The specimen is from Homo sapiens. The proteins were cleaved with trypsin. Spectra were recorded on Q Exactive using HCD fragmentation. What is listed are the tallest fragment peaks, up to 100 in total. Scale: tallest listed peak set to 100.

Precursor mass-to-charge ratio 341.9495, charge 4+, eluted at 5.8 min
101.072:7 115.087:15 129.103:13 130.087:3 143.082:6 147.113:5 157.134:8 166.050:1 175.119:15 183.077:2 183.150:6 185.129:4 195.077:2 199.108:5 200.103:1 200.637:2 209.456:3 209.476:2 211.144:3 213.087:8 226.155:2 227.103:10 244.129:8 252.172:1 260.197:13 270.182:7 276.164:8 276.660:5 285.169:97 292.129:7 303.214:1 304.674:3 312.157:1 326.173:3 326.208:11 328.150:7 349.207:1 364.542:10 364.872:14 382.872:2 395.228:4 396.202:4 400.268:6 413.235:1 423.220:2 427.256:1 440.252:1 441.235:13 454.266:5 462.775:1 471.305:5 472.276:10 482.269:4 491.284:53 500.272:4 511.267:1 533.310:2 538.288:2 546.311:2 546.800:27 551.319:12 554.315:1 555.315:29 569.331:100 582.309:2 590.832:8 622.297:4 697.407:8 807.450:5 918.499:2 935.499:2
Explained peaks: 175.12 = y1; 303.21 = y2; 400.27 = y3; 200.64 = y3²⁺; 471.31 = y4; 697.41 = y6; 349.21 = y6²⁺; 427.26 = y7²⁺; 285.17 = y7³⁺; 462.78 = y8²⁺; 491.28 = y9²⁺; 555.32 = y10²⁺; 590.83 = y11²⁺; 185.13 = b2; 546.31 = y10-H2O²⁺; 546.80 = y10-NH3²⁺; 157.13 = a2; 115.09 = internal-AA-CO; 143.08 = internal-AA; 199.11 = internal-PE-CO; 200.10 = internal-AQ; 226.16 = internal-PK; 227.10 = internal-PE; 101.07 = immonium Q
Interpretation: LAAQGARPEAPKR
Match probability: 99%
Modified residues: none
Calculated monoisotopic mass: 1363.7684 Da
Intensity explained: 49%
Cleavages seen: 10 of 12
Protein match: Prolyl hydroxylase EGLN2 (EGLN2, Q96KS0)
Protein positions: 107-119
Organism: Homo sapiens